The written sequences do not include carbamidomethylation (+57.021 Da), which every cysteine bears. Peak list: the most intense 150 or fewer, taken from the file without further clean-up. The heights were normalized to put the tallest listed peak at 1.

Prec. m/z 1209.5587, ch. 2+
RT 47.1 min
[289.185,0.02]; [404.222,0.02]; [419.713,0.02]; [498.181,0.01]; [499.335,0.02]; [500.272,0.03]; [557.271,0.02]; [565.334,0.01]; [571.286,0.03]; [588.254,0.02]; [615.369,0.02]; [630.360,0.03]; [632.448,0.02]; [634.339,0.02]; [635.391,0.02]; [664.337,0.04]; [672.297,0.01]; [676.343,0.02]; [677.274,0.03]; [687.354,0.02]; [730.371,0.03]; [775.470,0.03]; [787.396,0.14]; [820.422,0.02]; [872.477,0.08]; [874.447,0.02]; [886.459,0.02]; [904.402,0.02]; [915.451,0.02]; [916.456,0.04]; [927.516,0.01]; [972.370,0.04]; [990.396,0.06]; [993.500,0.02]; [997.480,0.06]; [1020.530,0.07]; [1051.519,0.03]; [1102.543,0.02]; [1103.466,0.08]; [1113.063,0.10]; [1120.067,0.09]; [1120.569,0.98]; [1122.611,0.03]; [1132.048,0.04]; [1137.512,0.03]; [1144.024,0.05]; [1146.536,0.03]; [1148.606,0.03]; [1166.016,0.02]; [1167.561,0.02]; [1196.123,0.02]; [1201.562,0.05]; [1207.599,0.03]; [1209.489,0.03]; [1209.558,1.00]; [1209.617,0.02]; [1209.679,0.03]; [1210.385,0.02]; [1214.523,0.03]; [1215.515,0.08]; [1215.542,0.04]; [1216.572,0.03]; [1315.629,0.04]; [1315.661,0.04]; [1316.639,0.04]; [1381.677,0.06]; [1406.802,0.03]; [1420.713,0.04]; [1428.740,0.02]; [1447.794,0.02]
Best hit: GTETEEDDLIGTELQGPSAADAAK, probability 90%
Mods: none | Precursor mass error: -2.2 ppm | Cleavages seen: 7 of 23 | Observed mass: 2417.103 Da
Annotated peaks: 289.19 -> y3; 404.22 -> y4; 730.37 -> y8; 787.40 -> y9; 820.42 -> y17-NH3²⁺; 915.45 -> y10; 972.37 -> b9-H2O; 990.40 -> b9; 1103.47 -> b10; 1209.56 -> precursor²⁺; 1315.66 -> y14; 1428.74 -> y15

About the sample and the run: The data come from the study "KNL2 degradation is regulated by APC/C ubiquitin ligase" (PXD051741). Organism: Arabidopsis thaliana. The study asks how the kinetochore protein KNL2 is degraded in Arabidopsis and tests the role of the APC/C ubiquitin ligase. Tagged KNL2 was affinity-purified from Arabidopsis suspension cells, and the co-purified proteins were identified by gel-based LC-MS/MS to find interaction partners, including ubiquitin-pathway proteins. Sample details: extract: IgG bead affinity purification, in-gel tryptic digest. enzyme=trypsin. Mass spectrometer: maXis.